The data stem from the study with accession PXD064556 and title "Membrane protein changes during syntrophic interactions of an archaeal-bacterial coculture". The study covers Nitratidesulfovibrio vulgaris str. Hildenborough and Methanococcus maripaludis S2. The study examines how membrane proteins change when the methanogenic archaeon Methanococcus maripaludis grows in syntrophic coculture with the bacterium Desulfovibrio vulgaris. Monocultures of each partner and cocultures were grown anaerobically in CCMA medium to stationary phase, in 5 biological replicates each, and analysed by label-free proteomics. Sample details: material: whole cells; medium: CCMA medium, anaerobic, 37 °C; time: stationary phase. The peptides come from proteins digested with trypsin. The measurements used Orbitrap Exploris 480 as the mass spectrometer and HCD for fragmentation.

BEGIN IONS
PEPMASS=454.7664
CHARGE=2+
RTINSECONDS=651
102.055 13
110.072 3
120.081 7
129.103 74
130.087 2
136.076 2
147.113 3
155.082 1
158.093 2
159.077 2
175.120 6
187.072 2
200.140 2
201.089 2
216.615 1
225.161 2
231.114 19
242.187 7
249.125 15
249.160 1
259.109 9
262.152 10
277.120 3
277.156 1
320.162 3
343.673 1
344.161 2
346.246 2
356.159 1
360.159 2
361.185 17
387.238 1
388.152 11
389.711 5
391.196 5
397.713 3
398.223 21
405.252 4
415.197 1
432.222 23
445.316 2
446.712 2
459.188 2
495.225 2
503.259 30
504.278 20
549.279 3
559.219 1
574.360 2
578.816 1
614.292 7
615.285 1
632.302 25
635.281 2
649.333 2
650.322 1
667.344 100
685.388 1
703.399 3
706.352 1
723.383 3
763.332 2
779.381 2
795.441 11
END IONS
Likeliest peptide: IKYIESR [0.99]
Mods: none
Theoretical neutral mass: 907.5127 Da
Share of listed intensity explained: 41%
Protein: Transcription elongation factor GreA (greA, Q725M4)
Precursor neutral mass: 907.518 Da
Order taken from the database: none
Matched peaks: 102.055 (immonium E), 136.076 (immonium Y), 158.093 (y1-NH3), 175.120 (y1), 225.161 (b2-NH3), 242.187 (b2), 262.152 (y2), 387.238 (b3-H2O), 389.711 (y6-NH3++), 391.196 (y3), 398.223 (y6++), 405.252 (b3), 504.278 (y4), 649.333 (y5-H2O), 650.322 (y5-NH3), 667.344 (y5), 795.441 (y6)
Likely also present: M[+15.9949]GPEQVEEVAKK/3 at m/z 454.23, with 147.113 (y1), 346.246 (y3), 445.316 (y4), 559.219 (b5), 574.360 (y5), 703.399 (y6)